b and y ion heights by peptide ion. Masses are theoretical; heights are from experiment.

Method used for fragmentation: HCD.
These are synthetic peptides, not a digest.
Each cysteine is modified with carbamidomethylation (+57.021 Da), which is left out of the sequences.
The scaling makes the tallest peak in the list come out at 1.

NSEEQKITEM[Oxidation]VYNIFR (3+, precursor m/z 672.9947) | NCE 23
175.119   0.077 y1
202.082   0.500 b2
322.187   0.154 y2
331.125   0.154 b3
356.692   0.077 y5^2
435.271   0.115 y3
460.167   0.115 b4
479.744   0.192 y7^2
530.251   0.077 b9^2
544.266   0.115 y8^2
549.314   0.346 y4
588.226   0.077 b5
594.790   0.231 y9^2
603.769   0.615 b10^2
653.303   0.308 b11^2
712.378   0.923 y5
715.379   0.192 y11^2
779.408   0.385 y12^2
791.856   0.077 b13^2
811.446   0.308 y6
829.405   0.154 b7
843.930   0.731 y13^2
848.398   0.154 b14^2
908.451   1.000 y14^2
930.453   0.077 b8
951.967   0.154 y15^2
958.482   0.192 y7
1059.495   0.115 b9
1087.524   0.077 y8
1188.572   0.077 y9

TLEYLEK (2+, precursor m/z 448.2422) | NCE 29
147.113   0.110 y1
215.139   0.320 b2
276.155   0.230 y2
344.182   0.030 b3
389.239   0.180 y3
397.718   0.030 y6^2
507.245   0.020 b4
552.303   0.280 y4
681.345   1.000 y5
794.429   0.190 y6

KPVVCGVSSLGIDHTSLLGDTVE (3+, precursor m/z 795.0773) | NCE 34
148.060   1.000 y1
226.155   0.190 b2
247.129   0.480 y2
325.223   0.200 b3
348.177   0.030 y3
424.292   0.280 b4
520.225   0.060 y5
584.323   0.110 b5
599.337   0.030 b12^2
641.344   0.130 b6
725.380   0.230 b14^2
740.412   0.210 b7
775.903   0.370 b15^2
819.419   0.520 b16^2
827.444   0.060 b8
875.961   0.680 b17^2
914.476   0.140 b9
932.503   0.480 b18^2
961.014   0.120 b19^2
1018.528   0.480 b20^2
1069.052   0.150 b21^2
1084.582   0.080 b11
1128.065   0.050 y22^2
1197.666   0.060 b12
1312.693   0.080 b13